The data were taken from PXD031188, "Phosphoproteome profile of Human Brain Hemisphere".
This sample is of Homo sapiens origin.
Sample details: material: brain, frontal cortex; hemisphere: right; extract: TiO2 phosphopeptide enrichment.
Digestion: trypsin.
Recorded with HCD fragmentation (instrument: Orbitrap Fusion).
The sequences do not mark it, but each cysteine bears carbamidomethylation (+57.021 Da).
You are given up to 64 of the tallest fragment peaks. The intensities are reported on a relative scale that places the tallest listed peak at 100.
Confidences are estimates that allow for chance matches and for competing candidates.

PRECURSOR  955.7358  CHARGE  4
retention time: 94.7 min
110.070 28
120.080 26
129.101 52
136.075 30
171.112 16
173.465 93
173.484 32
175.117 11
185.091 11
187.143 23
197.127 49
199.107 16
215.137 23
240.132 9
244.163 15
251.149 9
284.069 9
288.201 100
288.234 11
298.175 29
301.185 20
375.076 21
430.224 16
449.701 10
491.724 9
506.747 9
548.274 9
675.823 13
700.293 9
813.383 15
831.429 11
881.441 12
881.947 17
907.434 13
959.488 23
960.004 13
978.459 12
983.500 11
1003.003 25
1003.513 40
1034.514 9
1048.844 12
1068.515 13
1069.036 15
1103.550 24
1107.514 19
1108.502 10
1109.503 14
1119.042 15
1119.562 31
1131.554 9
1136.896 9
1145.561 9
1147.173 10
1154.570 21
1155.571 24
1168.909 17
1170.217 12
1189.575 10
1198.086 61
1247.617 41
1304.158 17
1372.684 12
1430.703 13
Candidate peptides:
1) LTTPTYGDLNHLVSATMSGVTTCLRFPGQLNADLR - 0.90
Elemental formula: C165H267N47O53S2
Share of listed intensity explained: 53%
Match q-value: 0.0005
Measured neutral mass: 3818.914 Da
Stretches of unproven order: L1-T2, P4-N10, G19-V20, T21-F26, P27-D33
Fragment assignments: 110.070 imm. H, 120.080 imm. F, 136.075 imm. Y, 171.112 TP-CO internal, 175.117 y1, 187.143 a2, 197.127 b2-H2O, 199.107 TP internal, 215.137 b2, 251.149 HL internal, 288.201 y2, 298.175 b3-H2O, 881.441 y15 2+, 881.947 y15 2+ iso1, 959.488 y17 2+, 983.500 y9, 1003.003 y18 2+, 1003.513 y18 2+ iso1, 1068.515 y19 2+, 1119.042 y20 2+, 1145.561 y21-H2O 2+, 1154.570 y21 2+, 1168.909 y32 3+, 1189.575 y22-NH3 2+, 1198.086 y22 2+, 1247.617 y23 2+, 1304.158 y24 2+, 1372.684 y25 2+